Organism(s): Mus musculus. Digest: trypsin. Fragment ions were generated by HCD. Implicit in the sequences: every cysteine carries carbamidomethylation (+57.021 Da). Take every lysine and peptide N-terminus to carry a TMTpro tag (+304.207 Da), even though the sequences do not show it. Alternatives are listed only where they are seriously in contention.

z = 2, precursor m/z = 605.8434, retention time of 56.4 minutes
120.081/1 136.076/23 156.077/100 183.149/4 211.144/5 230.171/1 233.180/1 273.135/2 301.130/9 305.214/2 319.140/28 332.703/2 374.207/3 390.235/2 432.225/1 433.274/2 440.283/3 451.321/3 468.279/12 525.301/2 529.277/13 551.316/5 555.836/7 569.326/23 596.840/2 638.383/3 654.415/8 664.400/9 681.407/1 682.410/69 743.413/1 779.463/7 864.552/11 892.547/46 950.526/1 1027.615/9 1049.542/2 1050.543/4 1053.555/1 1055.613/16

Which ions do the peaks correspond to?
y1 at 156.077; y2 at 319.140; y3 at 432.225; y4 at 529.277; y6 at 743.413; b1 at 468.279; b2 at 569.326; b3 at 682.410; b4 at 779.463; b5 at 892.547; b6 at 1055.613; y2-18 at 301.130; b2-18 at 551.316; b3-18 at 664.400; a1 at 440.283; a3 at 654.415; a5 at 864.552; a6 at 1027.615; prec-18^2 at 596.840; int LP-28 at 183.149; int LP at 211.144; int PLY at 374.207; imm(Y) at 136.076; intact tag at 305.214

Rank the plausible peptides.
YTLPLYH
Confidence in the match: 99%
Could also be: none

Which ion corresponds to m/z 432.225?
Peak m/z 432.225 -> y3: the last 3 residues (LYH), charge 1+.

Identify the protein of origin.
Aminopeptidase B (Rnpep, Q8VCT3), residues 603 to 609.